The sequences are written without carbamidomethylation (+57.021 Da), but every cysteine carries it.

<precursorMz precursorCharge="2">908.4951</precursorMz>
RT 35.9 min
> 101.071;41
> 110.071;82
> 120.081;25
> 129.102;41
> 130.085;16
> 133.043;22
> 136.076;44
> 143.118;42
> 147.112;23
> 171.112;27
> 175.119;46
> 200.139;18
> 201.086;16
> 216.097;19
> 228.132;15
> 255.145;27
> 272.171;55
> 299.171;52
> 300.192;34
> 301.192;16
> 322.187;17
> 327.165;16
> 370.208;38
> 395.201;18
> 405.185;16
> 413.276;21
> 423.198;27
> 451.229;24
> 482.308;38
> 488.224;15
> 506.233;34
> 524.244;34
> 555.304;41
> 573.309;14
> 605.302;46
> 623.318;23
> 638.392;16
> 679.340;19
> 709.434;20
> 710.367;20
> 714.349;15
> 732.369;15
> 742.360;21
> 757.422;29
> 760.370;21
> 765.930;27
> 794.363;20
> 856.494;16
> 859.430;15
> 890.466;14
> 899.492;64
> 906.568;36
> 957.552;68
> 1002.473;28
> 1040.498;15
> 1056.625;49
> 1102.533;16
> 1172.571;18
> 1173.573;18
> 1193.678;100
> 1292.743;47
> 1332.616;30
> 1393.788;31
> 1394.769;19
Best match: EGVHTVHVTFAGVPIPR (confidence 99%)
Formula: C83H130N24O22 | Calculated monoisotopic mass: 1814.9792 Da | Precursor mass error: -1.9 ppm | Backbone bonds with an ion: 12 of 16 | Organism: Homo sapiens | Observed mass: 1814.976 Da
Peak identities: 110.071 = immonium H | 120.081 = immonium F | 175.119 = y1 | 228.132 = int. AGV | 255.145 = y2-NH3 | 272.171 = y2 | 395.201 = a4 | 405.185 = b4-H2O | 423.198 = b4 | 482.308 = y4 | 506.233 = b5-H2O | 524.244 = b5 | 605.302 = b6-H2O | 623.318 = b6 | 638.392 = y6 | 709.434 = y7 | 742.360 = b7-H2O | 757.422 = y14-NH3++ | 760.370 = b7 | 765.930 = y14++ | 856.494 = y8 | 859.430 = b8 | 899.492 = prec-H2O++ | 957.552 = y9 | 1056.625 = y10 | 1193.678 = y11 | 1292.743 = y12 | 1393.788 = y13

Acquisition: Organism: Homo sapiens. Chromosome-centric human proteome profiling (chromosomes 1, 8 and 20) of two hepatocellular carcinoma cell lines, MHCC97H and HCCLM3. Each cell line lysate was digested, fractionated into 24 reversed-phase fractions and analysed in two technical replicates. Conditions of this sample: run type: fraction series; strain: MHCC97H; material: cells; health: hepatocellular carcinoma; method: Q Exactive, data-dependent LC-MS/MS. The fragments were produced by HCD.